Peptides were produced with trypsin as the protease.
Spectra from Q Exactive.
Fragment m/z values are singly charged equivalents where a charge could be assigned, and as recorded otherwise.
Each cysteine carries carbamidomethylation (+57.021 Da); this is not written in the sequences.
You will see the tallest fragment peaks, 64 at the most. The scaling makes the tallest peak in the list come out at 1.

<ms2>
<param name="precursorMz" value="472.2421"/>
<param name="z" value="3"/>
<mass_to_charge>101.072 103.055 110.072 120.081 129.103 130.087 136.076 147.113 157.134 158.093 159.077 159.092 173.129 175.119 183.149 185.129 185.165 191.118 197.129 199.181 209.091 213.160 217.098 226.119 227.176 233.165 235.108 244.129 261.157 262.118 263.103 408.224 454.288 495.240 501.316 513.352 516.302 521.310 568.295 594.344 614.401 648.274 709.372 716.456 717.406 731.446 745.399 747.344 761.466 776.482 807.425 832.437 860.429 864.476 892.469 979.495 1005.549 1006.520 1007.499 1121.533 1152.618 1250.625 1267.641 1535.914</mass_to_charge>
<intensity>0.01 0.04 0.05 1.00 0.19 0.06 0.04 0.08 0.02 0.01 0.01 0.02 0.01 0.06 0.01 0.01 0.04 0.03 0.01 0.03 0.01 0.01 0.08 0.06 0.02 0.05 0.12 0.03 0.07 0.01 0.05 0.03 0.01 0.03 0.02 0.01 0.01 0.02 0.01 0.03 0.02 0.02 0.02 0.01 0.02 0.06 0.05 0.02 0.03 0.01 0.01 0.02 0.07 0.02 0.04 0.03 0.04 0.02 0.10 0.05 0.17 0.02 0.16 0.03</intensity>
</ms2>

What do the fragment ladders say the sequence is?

Precursor (3+) at m/z 472.2421: neutral mass 1413.704 Da.

y series, C-terminal end first, starting from the mass of water plus a proton (19.018):
y1 147.113: +128.095 = K
y2 261.157: +114.044 = N
y3 408.224: +147.067 = F
y4 521.310: +113.086 = L/I
y6 776.482: +255.172 = a gap that could be R + V
y8 1005.549: +229.067 = a gap that could be D + N
y9 1152.618: +147.069 = F
y10 1267.641: +115.023 = D
From the final y ion to the whole peptide (MH+): 147.07 = F

b series (read from the N-terminus; start 1.007, a proton):
b2 263.103: +262.096 = a gap that could be D + F, or M + M
b? 1007.499: +744.396 = a gap, not read here
(MH+ - H2O) less the final b ion: 389.20 = a gap, not read here

Result: FDF<gap 229.067><gap 255.172>LFNK, incomplete where a mass is shown. L = Leu or Ile.

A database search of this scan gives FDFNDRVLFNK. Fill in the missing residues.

229.067: ND, 229.070 by calculation
255.172: RV, 255.170 by calculation
The whole peptide comes to 1413.704 Da, against 1413.704 measured.

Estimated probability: 99%
Fragment assignments:
147.113,y1
261.157,y2
408.224,y3
521.310,y4
776.482,y6
1005.549,y8
1152.618,y9
1267.641,y10
263.103,b2
1007.499,b8
129.103,y1-H2O
130.087,y1-NH3
244.129,y2-NH3
568.295,y9-NH3^2+
1250.625,y10-NH3
495.240,b8-H2O^2+
235.108,a2
979.495,a8
185.165,int(VL-CO)
213.160,int(VL)
262.118,int(FN)
120.081,imm F